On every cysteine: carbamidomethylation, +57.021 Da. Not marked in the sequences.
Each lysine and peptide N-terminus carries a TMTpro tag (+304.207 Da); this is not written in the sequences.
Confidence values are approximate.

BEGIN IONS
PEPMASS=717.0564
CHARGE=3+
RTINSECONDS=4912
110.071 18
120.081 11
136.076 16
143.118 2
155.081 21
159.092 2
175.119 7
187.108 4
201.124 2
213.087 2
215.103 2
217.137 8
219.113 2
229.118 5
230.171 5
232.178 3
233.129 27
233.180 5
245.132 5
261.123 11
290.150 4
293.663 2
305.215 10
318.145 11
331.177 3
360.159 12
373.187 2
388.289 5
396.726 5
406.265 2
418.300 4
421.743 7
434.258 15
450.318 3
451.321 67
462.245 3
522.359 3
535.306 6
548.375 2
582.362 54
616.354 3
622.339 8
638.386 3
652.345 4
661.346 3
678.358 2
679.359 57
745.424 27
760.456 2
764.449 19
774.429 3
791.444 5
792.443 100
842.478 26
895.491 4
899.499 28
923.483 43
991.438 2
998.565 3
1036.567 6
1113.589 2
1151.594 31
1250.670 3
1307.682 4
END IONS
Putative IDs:
1) ETSGLMLDVGPYMK, 99%
PTMs: only the fixed ones; Elemental formula: C83[13C]14H159N17[15N]4O28S2; Mass error: +0.8 ppm; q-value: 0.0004; Protein: Phospholysine phosphohistidine inorganic pyrophosphate phosphatase (LHPP, Q9H008); Taxon: Homo sapiens; Precursor neutral mass: 2148.147 Da; Stretches of unproven order: none
Identified fragments:
136.08,Y immonium
155.08,int(GP)
187.11,int(DV-CO)
201.12,int(LD-CO)
215.10,int(DV)
217.14,int(LM-CO)
229.12,int(LD)
233.13,int(PY-CO)
245.13,int(LM)
261.12,int(PY)
305.22,intact tag
318.15,int(GPY)
360.16,int(MLD)
406.27,a1+
421.74,y4++
434.26,b1+
451.32,y1+
535.31,b2+
582.36,y2+
622.34,b3+
661.35,b4-H2O+
679.36,b4+
745.42,y3+
764.45,a5+
774.43,b5-H2O+
792.44,b5+
842.48,y4+
895.49,a6+
899.50,y5+
923.48,b6+
998.57,y6+
1036.57,b7+
1113.59,y7+
1151.59,b8+
1250.67,b9+
1307.68,b10+

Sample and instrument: organism=Homo sapiens. The sample: material: cells. Proteins were subjected to digestion with trypsin. How were the ions fragmented? By HCD.